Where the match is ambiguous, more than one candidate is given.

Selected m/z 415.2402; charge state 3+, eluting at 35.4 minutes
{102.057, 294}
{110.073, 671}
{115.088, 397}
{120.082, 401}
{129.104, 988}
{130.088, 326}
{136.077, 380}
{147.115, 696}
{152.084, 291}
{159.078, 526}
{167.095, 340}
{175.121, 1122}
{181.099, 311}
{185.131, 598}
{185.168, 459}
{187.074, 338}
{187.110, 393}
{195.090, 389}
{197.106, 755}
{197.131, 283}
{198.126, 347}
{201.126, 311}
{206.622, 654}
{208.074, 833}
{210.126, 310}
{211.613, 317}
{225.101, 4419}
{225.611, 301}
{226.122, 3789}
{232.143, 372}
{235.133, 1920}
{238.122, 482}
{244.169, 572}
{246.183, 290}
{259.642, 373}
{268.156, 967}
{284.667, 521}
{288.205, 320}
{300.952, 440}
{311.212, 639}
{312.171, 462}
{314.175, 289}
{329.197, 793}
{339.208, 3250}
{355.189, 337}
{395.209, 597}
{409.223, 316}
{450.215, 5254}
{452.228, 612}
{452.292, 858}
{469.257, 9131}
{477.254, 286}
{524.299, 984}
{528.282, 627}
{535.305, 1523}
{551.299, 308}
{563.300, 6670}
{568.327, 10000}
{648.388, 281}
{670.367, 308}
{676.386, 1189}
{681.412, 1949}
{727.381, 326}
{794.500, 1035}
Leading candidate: SHPQILVGT(-h2o)PGR, probability 90%
Molecular formula: C55H90N18O15
Calculated mass: 1242.6833 Da
Precursor error: +12.4 ppm
Annotation:
- 175.12: y1
- 232.14: y2
- 329.20: y3
- 206.62: y4²⁺
- 469.26: y5
- 235.13: y5²⁺
- 568.33: y6
- 284.67: y6²⁺
- 681.41: y7
- 794.50: y8
- 225.10: b2
- 450.22: b4
- 225.61: b4²⁺
- 563.30: b5
- 676.39: b6
- 535.31: b11²⁺
- 312.17: y3-NH3
- 395.21: y4-NH3
- 452.23: y5-NH3
- 551.30: y6-NH3
- 197.11: a2
- 648.39: a6
- 181.10: internal T(-h2o)P
- 198.13: internal PQ-CO
- 226.12: internal PQ
- 238.12: internal GT(-h2o)P
- 339.21: internal PQI
- 452.29: internal PQIL
- 110.07: imm(H)

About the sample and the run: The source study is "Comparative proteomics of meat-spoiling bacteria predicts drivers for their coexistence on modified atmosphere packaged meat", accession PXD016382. Experimental condition: material: bacterial cells; medium: meat simulation medium; time: exponential growth phase. Proteins were digested with trypsin. MS instrument: Q Exactive HF-X | fragmentation: HCD.